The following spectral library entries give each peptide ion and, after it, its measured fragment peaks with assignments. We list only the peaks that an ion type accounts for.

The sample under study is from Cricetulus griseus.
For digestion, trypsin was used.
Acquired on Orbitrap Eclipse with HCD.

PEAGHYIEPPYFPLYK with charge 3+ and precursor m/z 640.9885
• 199.11 [22] (a_2)
• 227.10 [36] (b_2)
• 246.61 [22] (b_5^2)
• 310.18 [26] (y_2)
• 328.15 [53] (b_6^2)
• 384.69 [39] (b_7^2)
• 449.21 [46] (b_8^2)
• 492.22 [79] (b_5)
• 497.73 [35] (b_9^2)
• 512.78 [88] (y_8^2)
• 520.31 [79] (y_4)
• 655.28 [74] (b_6)
• 667.38 [25] (y_5)
• 715.37 [18] (y_11^2)
• 768.37 [32] (b_7)
• 879.41 [16] (b_8-18)
• 897.42 [49] (b_8)
• 927.49 [86] (y_7)
• 1024.55 [100] (y_8)
• 1153.59 [22] (y_9)
Estimated confidence: confident